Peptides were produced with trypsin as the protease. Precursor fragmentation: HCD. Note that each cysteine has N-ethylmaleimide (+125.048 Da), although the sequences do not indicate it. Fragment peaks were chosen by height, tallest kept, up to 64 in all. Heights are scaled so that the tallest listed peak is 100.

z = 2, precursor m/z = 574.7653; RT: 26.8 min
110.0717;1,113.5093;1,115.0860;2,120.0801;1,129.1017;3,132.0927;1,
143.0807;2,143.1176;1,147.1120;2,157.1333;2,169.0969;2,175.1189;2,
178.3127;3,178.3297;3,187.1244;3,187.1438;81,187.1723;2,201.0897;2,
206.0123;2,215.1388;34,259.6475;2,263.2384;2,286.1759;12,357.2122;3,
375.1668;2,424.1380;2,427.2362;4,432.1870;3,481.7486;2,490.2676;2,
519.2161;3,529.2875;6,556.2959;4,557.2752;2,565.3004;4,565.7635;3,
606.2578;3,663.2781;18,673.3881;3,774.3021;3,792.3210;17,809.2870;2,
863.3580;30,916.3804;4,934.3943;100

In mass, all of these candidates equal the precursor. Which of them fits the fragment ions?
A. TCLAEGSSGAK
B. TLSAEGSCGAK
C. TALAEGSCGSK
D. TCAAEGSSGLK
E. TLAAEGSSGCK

Option E, TLAAEGSSGCK. Matched b and y fragment ions: 1 for A, 3 for B, 9 for C, 1 for D and 12 for E.

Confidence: very strong, 99%
Peak annotations: 147.1120: y1, 375.1668: y2, 432.1870: y3, 519.2161: y4, 606.2578: y5, 663.2781: y6, 792.3210: y7, 863.3580: y8, 934.3943: y9, 215.1388: b2, 286.1759: b3, 357.2122: b4, 129.1017: y1-H2O, 774.3021: y7-H2O, 916.3804: y9-H2O, 187.1438: a2, 565.7635: prec-H2O 2+, 115.0860: int. AA-CO, 143.0807: int. AA